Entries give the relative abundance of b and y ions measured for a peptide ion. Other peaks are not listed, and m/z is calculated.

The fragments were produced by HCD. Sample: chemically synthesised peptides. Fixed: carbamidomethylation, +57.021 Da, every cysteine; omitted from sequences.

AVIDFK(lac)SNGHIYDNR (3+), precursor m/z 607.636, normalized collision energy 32
<peaks>
* 1422.676 (13) y11
* 1275.608 (67) y10
* 1141.564 (5) b10
* 1075.492 (357) y9
* 1004.505 (6) b9
* 988.460 (236) y8
* 874.417 (154) y7
* 825.897 (355) y13^2+
* 817.395 (157) y6
* 769.355 (703) y12^2+
* 711.842 (340) y11^2+
* 680.336 (243) y5
* 638.307 (258) y10^2+
* 567.252 (393) y4
* 546.292 (9) b5
* 538.249 (196) y9^2+
* 494.733 (30) y8^2+
* 437.712 (53) y7^2+
* 404.189 (168) y3
* 399.224 (17) b4
* 289.162 (999) y2
* 284.197 (51) b3
* 175.119 (399) y1
* 171.113 (822) b2
</peaks>

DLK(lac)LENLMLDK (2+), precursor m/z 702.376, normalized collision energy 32
<peaks>
* 1175.634 (121) y9
* 1029.529 (13) b8
* 975.518 (999) y8
* 898.488 (56) b7
* 862.434 (599) y7
* 785.404 (40) b6
* 733.391 (190) y6
* 671.361 (56) b5
* 506.264 (116) y4
* 429.234 (260) b3
* 310.178 (32) y5^2+
* 262.140 (206) y2
* 229.118 (233) b2
* 147.113 (319) y1
</peaks>

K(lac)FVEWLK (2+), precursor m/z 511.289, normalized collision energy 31
<peaks>
* 875.466 (38) b6
* 821.456 (627) y6
* 762.382 (81) b5
* 674.387 (999) y5
* 576.303 (330) b4
* 575.319 (375) y4
* 447.260 (368) b3
* 446.276 (401) y3
* 438.237 (3) b6^2+
* 381.695 (8) b5^2+
* 348.192 (450) b2
* 260.197 (403) y2
* 147.113 (867) y1
</peaks>

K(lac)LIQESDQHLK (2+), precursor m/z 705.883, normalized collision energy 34
<peaks>
* 1264.653 (38) b10
* 1210.643 (246) y10
* 1097.559 (999) y9
* 984.474 (475) y8
* 856.416 (495) y7
* 727.373 (286) y6
* 640.341 (76) y5
* 555.350 (52) b4
* 549.283 (74) y9^2+
* 525.314 (162) y4
* 427.292 (430) b3
* 397.256 (225) y3
* 314.207 (769) b2
* 260.197 (376) y2
* 147.113 (237) y1
</peaks>